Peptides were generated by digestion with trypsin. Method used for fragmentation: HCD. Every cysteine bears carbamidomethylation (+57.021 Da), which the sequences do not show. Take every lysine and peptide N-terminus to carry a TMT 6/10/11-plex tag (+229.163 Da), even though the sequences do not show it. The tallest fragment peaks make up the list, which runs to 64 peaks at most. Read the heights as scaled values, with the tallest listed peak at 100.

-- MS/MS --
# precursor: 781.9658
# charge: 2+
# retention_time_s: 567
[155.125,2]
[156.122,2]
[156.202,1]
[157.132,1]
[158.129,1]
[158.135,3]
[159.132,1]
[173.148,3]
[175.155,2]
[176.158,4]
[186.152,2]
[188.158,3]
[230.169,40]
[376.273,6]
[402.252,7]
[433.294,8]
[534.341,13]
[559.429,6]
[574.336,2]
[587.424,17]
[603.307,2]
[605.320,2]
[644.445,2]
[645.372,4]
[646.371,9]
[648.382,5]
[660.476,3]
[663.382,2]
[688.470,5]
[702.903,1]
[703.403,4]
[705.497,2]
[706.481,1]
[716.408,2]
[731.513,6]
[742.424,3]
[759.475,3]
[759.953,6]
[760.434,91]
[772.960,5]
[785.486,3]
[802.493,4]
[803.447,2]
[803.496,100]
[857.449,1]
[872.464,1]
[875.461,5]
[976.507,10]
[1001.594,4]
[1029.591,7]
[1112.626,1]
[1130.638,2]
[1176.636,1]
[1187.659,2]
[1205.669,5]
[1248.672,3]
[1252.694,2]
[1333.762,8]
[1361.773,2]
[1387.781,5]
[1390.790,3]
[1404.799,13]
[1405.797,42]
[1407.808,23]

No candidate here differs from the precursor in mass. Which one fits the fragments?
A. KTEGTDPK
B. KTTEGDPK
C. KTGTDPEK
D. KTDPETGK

D, i.e. KTDPETGK.

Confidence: high
Identified fragments: 376.273 [y1]; 433.294 [y2]; 534.341 [y3]; 663.382 [y4]; 760.434 [y5]; 875.461 [y6]; 976.507 [y7]; 587.424 [b1]; 688.470 [b2]; 803.496 [b3]; 1029.591 [b5]; 1130.638 [b6]; 1187.659 [b7]; 645.372 [y4-H2O]; 742.424 [y5-H2O]; 857.449 [y6-H2O]; 785.486 [b3-H2O]; 1112.626 [b6-H2O]; 559.429 [a1]; 660.476 [a2]; 1001.594 [a5]; 772.960 [prec-H2O²⁺]; 230.169 [intact tag]